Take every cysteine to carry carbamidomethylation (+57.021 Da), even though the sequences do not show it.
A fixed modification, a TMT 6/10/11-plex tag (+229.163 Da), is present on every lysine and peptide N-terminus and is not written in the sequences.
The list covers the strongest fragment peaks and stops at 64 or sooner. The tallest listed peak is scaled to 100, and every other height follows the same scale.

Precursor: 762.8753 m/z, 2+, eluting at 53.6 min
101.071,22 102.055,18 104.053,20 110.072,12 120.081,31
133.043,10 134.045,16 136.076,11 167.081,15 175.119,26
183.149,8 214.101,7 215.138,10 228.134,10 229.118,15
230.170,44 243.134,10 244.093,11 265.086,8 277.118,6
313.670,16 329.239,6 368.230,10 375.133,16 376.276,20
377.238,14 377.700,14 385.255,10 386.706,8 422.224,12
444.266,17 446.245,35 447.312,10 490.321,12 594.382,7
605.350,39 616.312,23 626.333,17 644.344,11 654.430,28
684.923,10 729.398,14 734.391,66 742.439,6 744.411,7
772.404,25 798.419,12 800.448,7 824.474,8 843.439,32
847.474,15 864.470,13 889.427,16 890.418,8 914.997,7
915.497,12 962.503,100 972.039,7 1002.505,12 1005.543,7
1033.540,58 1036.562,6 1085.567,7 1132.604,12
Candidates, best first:
  FLDELDAVQMD (0.99)
PTMs: only the fixed ones
Theoretical neutral mass: 1523.7381 Da
Backbone bonds with an ion: 10 of 10
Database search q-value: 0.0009
Protein's organism: Homo sapiens
Stretches of unproven order: none
Fragment assignments: 134.045 y1 | 265.086 y2 | 377.238 b1 | 490.321 b2 | 605.350 b3 | 734.391 b4 | 847.474 b5 | 962.503 b6 | 1033.540 b7 | 1132.604 b8 | 375.133 y3-H2O | 1005.543 a7 | 101.071 imm Q | 102.055 imm E | 104.053 imm M | 120.081 imm F | 230.170 cleaved tag

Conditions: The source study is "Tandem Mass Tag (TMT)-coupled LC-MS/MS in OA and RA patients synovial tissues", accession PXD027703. Taxon: Homo sapiens. Experimental condition: run type: fraction series; material: synovial tissue; mixed groups: rheumatoid arthritis pools and osteoarthritis pools; extract: high pH reversed-phase peptide fraction. Enzymatic digestion was performed using trypsin. Instrument and fragmentation method: Q Exactive, HCD.